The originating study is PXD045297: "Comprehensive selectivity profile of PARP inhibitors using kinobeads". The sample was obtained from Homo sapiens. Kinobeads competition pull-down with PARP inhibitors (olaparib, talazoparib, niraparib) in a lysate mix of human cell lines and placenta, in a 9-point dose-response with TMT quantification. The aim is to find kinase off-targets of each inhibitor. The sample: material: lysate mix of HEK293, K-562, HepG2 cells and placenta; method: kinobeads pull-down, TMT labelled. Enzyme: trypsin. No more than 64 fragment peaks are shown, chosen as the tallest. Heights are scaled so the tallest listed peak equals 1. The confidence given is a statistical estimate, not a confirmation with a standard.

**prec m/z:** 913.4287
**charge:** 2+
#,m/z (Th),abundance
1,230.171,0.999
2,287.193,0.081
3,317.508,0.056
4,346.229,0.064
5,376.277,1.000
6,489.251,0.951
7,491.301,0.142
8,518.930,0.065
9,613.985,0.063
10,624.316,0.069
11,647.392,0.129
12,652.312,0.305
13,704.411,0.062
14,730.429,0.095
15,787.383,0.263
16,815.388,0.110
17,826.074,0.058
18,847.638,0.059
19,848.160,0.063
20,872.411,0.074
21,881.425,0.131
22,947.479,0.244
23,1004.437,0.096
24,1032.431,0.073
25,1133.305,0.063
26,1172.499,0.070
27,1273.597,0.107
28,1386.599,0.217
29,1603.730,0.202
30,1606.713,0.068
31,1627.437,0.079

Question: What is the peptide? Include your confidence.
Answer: (tmt)-GSDYYGC(cam)M(ox)GVDK(tmt) [99%]

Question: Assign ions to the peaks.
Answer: 376.277 [y1], 230.171 [cleaved tag], 489.251 [b3], 652.312 [b4], 787.383 [a5], 947.479 [y7-CH4SO], 491.301 [y2], 881.425 [precursor-CH4SO++], 647.392 [y4], 815.388 [b5], 1004.437 [a7], 730.429 [y5-CH4SO], 287.193 [b1], 872.411 [b6], 1032.431 [b7], 624.316 [a4], 346.229 [a2]